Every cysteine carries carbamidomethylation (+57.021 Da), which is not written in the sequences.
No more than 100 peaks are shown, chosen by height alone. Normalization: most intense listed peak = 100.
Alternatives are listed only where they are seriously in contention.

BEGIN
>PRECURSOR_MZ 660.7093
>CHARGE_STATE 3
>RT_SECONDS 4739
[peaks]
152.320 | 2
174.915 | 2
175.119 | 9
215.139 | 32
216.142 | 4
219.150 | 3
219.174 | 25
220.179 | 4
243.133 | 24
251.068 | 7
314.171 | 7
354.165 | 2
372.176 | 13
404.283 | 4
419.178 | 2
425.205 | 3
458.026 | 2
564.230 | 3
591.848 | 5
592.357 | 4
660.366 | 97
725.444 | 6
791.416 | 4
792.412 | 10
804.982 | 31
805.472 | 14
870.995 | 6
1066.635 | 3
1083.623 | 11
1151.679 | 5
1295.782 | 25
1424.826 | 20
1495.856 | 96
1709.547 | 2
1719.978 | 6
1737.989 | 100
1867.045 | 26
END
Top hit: LEEIAELVASSLPSPLRR
Estimated confidence: very high
Formula: C87H150N24O28
Calculated monoisotopic mass: 1979.1051 Da
Mass error: +0.5 ppm
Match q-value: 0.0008
Source protein: Serine/threonine-protein phosphatase 4 regulatory subunit 3A (PPP4R3A, Q6IN85)
Location: 140-157
Taxon: Homo sapiens
Fragment ions:
175.12  y1
215.14  a2
216.14  a2 isotope
243.13  b2
314.17  internal-EIA
354.17  b3-H2O
372.18  b3
591.85  y11++
725.44  y6
804.98  y15++
1083.62  y10
1295.78  y12
1424.83  y13
1495.86  y14
1719.98  y16-H2O
1737.99  y16
1867.05  y17

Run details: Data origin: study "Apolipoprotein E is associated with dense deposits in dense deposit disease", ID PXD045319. Organism(s): Homo sapiens. Sample conditions: material: laser-microdissected glomeruli (FFPE kidney biopsy); clinical group: C3 glomerulonephritis. Protease used: trypsin.